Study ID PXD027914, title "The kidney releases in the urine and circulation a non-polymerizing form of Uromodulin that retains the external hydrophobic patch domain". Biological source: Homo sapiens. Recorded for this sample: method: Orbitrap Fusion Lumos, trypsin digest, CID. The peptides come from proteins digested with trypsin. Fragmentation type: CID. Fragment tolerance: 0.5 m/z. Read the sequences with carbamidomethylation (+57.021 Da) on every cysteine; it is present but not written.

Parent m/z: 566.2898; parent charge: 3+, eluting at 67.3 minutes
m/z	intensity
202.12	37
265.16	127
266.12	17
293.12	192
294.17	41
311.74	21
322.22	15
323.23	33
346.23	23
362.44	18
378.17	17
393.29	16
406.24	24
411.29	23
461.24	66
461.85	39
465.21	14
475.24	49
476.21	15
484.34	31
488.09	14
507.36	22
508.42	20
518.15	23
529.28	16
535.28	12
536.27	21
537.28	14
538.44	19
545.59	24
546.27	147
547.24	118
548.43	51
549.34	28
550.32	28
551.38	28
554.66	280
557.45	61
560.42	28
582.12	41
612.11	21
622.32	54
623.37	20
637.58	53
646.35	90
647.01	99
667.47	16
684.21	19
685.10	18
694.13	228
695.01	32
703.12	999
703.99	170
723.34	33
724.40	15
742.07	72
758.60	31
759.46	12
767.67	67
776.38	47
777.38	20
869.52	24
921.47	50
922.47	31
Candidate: YEIEKIPTTFENGR
Chance of being right: 99%
Mods: none | Elemental formula: C76H117N19O25 | Monoisotopic mass: 1695.8468 Da | Precursor mass error: +0.5 ppm | Cleavages seen: 7 of 13 | From protein: Apolipoprotein D (APOD, P05090) | Residues: 47-60 | Precursor neutral mass: 1695.848 Da | Specificity: one end was not made by the enzyme
Fragment matches:
mz,ion
703.12,y12²⁺
694.13,y12-H2O²⁺
293.12,b2
265.16,a2
646.35,y11²⁺ or b5-NH3
461.24,y8²⁺
622.32,y5
921.47,y8
475.24,y4
776.38,b6
723.34,y6
922.47,y8+i
406.24,b3
346.23,y3
777.38,b6+i
623.37,y5+i
724.40,y6+i
476.21,y4+i